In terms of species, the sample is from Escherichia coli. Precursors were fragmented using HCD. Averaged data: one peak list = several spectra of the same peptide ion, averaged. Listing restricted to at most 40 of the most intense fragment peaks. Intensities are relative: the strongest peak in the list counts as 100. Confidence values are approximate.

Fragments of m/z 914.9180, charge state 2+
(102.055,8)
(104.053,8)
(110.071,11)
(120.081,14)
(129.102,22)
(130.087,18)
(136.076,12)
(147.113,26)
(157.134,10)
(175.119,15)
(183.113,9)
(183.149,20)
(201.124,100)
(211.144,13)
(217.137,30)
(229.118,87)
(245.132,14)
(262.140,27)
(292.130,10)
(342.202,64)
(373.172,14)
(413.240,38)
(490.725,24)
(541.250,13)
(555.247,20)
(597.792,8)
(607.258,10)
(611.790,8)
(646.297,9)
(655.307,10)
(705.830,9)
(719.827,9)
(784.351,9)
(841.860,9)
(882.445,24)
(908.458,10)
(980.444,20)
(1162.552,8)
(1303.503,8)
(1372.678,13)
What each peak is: 147.113 (y1 +K) | 262.140 (y2 +D) | 607.258 (y5 +SEE) | 1303.503 (y11) | 229.118 (b2 +DI) | 342.202 (b3 +I) | 413.240 (b4 +A) | 980.444 (b9) | 129.102 (y1-H2O) | 130.087 (y1-NH3) | 373.172 (y3-H2O) | 201.124 (a2) | 102.055 (imm(E)) | 104.053 (imm(M))
Possible peptides:
1. DIIAILGMDELSEEDK, carrying a potassium ion in place of a proton (+37.956 Da) at an undetermined site 0.99
From protein: ATP synthase subunit beta (atpD, P0ABB4)
Position in protein: 373-388
Species: Escherichia coli